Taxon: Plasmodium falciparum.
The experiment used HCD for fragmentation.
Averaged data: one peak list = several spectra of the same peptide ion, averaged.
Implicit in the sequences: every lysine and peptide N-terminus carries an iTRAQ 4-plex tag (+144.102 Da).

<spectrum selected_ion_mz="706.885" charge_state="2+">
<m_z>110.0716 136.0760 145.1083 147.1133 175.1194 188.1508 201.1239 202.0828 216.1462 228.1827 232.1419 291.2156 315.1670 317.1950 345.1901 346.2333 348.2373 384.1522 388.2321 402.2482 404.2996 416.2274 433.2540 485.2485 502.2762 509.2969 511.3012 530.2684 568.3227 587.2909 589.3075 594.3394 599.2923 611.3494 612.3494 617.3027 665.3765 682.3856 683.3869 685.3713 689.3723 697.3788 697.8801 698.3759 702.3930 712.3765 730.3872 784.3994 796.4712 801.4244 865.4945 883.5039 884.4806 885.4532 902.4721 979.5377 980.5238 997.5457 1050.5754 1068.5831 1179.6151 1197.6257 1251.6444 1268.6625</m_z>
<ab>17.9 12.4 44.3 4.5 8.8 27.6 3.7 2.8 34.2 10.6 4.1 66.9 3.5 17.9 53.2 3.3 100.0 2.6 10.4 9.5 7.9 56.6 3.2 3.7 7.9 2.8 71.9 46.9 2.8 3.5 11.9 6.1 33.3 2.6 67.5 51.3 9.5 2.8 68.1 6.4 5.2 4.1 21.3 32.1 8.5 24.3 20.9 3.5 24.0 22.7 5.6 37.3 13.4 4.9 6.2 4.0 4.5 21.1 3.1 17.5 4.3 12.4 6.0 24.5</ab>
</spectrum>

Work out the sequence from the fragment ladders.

The neutral mass is 1411.755 Da for the 2+ precursor at m/z 706.885.

y series (read from the C-terminus; start 19.018, water plus a proton):
y1 291.2156: +272.1978 = K(+144.10)
y2 348.2373: +57.0217 = G
y3 511.3012: +163.0639 = Y
y4 612.3494: +101.0482 = T
y5 683.3869: +71.0375 = A
y6 796.4712: +113.0843 = L/I
y7 883.5039: +87.0327 = S
y8 997.5457: +114.0418 = N
y9 1068.5831: +71.0374 = A
y10 1197.6257: +129.0426 = E
Gap between the last y ion and the whole peptide (MH+): 215.14 = A with the terminal +144.10

The b ladder begins at 1.007 (a proton) and is read from the N-terminus:
b1 216.1462: +215.1389 = A with the terminal +144.10
b2 345.1901: +129.0439 = E
b3 416.2274: +71.0373 = A
b4 530.2684: +114.0410 = N
b5 617.3027: +87.0343 = S
b6 730.3872: +113.0845 = L/I
b7 801.4244: +71.0372 = A
b8 902.4721: +101.0477 = T
Subtracting water and the last b ion from MH+: 492.28 = a gap, not read here

Match: AEANSLATYGK, calculated mass 1411.755 Da. The steps do not tell L from I, so the letters chosen there are not shown by the ladders.

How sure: 0.99
Peaks accounted for: 136.0760 -> imm Y; 145.1083 -> intact tag; 188.1508 -> a1; 201.1239 -> int SL; 202.0828 -> int NS; 216.1462 -> b1; 291.2156 -> y1; 315.1670 -> int NSL; 317.1950 -> a2; 345.1901 -> b2; 348.2373 -> y2; 388.2321 -> a3; 416.2274 -> b3; 433.2540 -> y7-H2O++; 502.2762 -> a4; 511.3012 -> y3; 530.2684 -> b4; 589.3075 -> a5; 594.3394 -> y4-H2O; 612.3494 -> y4; 617.3027 -> b5; 665.3765 -> y5-H2O; 683.3869 -> y5; 697.8801 -> p-H2O++; 698.3759 -> p-NH3++; 702.3930 -> a6; 712.3765 -> b6-H2O; 730.3872 -> b6; 784.3994 -> b7-NH3; 796.4712 -> y6; 801.4244 -> b7; 865.4945 -> y7-H2O; 883.5039 -> y7; 885.4532 -> b8-NH3; 902.4721 -> b8; 979.5377 -> y8-H2O; 980.5238 -> y8-NH3; 997.5457 -> y8; 1050.5754 -> y9-H2O; 1068.5831 -> y9; 1179.6151 -> y10-H2O; 1197.6257 -> y10